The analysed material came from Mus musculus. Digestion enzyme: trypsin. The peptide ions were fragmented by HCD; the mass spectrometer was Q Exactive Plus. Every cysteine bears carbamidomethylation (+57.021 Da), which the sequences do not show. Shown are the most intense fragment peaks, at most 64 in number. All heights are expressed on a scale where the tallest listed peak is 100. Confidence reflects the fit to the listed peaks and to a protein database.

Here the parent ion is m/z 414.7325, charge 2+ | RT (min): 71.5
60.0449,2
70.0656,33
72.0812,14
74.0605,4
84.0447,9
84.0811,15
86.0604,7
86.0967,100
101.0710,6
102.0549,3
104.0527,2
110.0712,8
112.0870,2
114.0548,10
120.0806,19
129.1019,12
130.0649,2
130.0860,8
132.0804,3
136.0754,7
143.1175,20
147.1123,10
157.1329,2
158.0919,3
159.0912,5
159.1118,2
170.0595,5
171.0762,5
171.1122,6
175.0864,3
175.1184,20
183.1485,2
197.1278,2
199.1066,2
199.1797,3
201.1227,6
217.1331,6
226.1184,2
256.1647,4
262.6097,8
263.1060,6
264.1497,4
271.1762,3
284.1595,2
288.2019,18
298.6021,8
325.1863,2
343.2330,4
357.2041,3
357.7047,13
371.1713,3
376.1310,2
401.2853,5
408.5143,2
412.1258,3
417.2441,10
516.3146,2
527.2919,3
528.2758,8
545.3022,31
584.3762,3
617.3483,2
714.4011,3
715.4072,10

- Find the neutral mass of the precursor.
  Computed: 827.450 Da. Method: (m/z − 1.00728) × 2.

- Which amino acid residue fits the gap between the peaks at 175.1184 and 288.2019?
  The gap amounts to 113.0835; the matching residue is leucine or isoleucine (L/I) at residue mass 113.0841.

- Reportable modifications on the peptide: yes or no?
  No, none to report.

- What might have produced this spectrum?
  {"SPVQELR": 0.90}

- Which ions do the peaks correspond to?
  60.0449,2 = a1
70.0656,33 = imm. P
72.0812,14 = imm. V
74.0605,4 = ?
84.0447,9 = imm. E-18
84.0811,15 = ?
86.0604,7 = ?
86.0967,100 = imm. L/I
101.0710,6 = imm. Q
102.0549,3 = imm. E
104.0527,2 = ?
110.0712,8 = ?
112.0870,2 = imm. R-17
114.0548,10 = ?
120.0806,19 = ?
129.1019,12 = ?
130.0649,2 = ?
130.0860,8 = ?
132.0804,3 = ?
136.0754,7 = ?
143.1175,20 = ?
147.1123,10 = ?
157.1329,2 = ?
158.0919,3 = y1-17
159.0912,5 = ?
159.1118,2 = ?
170.0595,5 = ?
171.0762,5 = ?
171.1122,6 = ?
175.0864,3 = ?
175.1184,20 = y1
183.1485,2 = ?
197.1278,2 = int PV
199.1066,2 = ?
199.1797,3 = ?
201.1227,6 = ?
217.1331,6 = ?
226.1184,2 = ?
256.1647,4 = a3
262.6097,8 = ?
263.1060,6 = ?
264.1497,4 = y4-18^2
271.1762,3 = y2-17
284.1595,2 = b3
288.2019,18 = y2
298.6021,8 = ?
325.1863,2 = int PVQ
343.2330,4 = ?
357.2041,3 = ?
357.7047,13 = ?
371.1713,3 = ?
376.1310,2 = ?
401.2853,5 = ?
408.5143,2 = ?
412.1258,3 = ?
417.2441,10 = y3
516.3146,2 = ?
527.2919,3 = y4-18
528.2758,8 = y4-17
545.3022,31 = y4
584.3762,3 = ?
617.3483,2 = ?
714.4011,3 = ?
715.4072,10 = ?